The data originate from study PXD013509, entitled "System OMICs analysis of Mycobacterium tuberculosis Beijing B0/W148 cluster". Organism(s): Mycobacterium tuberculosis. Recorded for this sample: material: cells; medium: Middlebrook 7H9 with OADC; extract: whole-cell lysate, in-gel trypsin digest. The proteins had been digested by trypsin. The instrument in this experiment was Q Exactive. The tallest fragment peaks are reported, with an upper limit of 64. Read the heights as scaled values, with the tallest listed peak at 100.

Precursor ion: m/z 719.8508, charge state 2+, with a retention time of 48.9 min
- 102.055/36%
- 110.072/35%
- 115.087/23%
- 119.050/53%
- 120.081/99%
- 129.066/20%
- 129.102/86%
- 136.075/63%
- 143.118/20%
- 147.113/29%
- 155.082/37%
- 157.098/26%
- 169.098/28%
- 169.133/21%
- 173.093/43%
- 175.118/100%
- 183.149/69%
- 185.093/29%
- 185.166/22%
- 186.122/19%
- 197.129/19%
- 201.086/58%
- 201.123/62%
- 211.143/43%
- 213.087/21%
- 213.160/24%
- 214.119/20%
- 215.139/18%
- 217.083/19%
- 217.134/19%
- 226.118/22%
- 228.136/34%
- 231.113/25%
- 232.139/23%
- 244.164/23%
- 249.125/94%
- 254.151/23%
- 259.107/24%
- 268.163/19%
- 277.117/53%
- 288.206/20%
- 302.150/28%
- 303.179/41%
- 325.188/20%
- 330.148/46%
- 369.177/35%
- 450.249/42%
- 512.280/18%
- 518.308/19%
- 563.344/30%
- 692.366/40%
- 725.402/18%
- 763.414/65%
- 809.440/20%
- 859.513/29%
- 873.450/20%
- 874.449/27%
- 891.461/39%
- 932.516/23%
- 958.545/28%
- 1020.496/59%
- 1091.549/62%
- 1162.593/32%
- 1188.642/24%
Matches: {"EFAAEQAELFAGR": 0.99}
Modified residues: none | Precursor error: -1.2 ppm | Cleavages seen: 10 of 12 | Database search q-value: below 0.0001 | Taxon: Mycobacterium tuberculosis | Stretches of unproven order: E1-F2, E8-L9
Peak identities: a1 (102.055) | imm F (120.081) | y1 (175.118) | y2 (232.139) | a2 (249.125) | b2-18 (259.107) | b2 (277.117) | y3 (303.179) | b3-18 (330.148) | y4 (450.249) | y6 (692.366) | y7 (763.414) | y8-18 (873.450) | y8-17 (874.449) | y8 (891.461) | y9 (1020.496) | y10 (1091.549) | y11 (1162.593)